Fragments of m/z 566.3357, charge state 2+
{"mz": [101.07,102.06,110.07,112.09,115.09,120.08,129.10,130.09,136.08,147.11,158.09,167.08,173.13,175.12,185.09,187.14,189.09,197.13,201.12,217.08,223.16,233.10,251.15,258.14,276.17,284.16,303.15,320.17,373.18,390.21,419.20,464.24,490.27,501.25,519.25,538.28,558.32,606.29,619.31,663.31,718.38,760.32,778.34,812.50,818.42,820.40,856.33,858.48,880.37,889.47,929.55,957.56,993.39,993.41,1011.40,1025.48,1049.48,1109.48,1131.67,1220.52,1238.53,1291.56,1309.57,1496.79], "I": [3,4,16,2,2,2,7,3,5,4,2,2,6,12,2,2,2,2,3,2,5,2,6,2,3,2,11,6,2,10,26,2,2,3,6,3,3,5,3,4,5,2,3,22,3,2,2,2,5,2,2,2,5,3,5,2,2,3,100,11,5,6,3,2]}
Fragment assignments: {"1131.67": "precursor", "812.50": "y7", "175.12": "y1", "303.15": "b2-NH3", "320.17": "b2", "136.08": "Y immonium", "101.07": "Q immonium", "858.48": "b7", "957.56": "b8", "158.09": "y1-NH3", "112.09": "R-NH3 immonium"}
Peptide candidates:
  YRPLTQVVR 90%
Chemical formula: C51H86N16O13 | Share of listed intensity explained: 44% | Cleavages seen: 3 of 8 | Source protein: Flagellar radial spoke component, putative (Tb11.02.2060, Q385W9) | Species: Trypanosoma brucei | Precursor neutral mass: 1130.657 Da

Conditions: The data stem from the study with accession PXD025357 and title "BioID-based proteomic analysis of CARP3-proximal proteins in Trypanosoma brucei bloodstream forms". The sample is from Trypanosoma brucei. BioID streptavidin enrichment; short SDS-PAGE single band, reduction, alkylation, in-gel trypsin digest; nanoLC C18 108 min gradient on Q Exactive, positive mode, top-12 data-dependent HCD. Recorded for this sample: material: cells; time: bloodstream form. Proteins were proteolysed with trypsin. Instrument: Q Exactive. The software merged each recognised isotope cluster into one peak at charge 1.